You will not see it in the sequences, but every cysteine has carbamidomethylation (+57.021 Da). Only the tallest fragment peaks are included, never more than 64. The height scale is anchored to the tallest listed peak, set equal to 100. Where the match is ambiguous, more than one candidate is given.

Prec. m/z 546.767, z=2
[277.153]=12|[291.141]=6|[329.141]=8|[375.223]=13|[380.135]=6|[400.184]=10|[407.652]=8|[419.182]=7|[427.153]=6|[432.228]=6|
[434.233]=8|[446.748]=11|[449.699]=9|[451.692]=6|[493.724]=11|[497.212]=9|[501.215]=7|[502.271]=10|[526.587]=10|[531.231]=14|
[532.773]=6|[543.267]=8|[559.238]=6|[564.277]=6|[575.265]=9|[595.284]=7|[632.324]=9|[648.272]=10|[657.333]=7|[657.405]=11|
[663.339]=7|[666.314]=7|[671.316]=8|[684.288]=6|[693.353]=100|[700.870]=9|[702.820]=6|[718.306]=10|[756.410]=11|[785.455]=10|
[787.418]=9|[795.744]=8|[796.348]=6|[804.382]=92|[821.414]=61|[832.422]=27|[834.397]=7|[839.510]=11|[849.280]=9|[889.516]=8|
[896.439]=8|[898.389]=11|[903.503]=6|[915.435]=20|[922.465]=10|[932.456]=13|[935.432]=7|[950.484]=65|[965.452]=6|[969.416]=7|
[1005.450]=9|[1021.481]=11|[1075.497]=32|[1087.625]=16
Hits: {"AAEQFGNIDK": "90%"}
Formula: C47H73N13O17
Cleavages seen: 4 of 9
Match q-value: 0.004
Precursor neutral mass: 1091.519 Da
Residues whose order the peaks leave open: A2-E3, F5-N7, I8-K10
Explained peaks:
375.223  y3
400.184  b4
693.353  y6
718.306  b7
804.382  y7-NH3
821.414  y7
932.456  y8-H2O
1021.481  y9

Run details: For digestion, trypsin was used. Analysis was carried out on timsTOF Pro.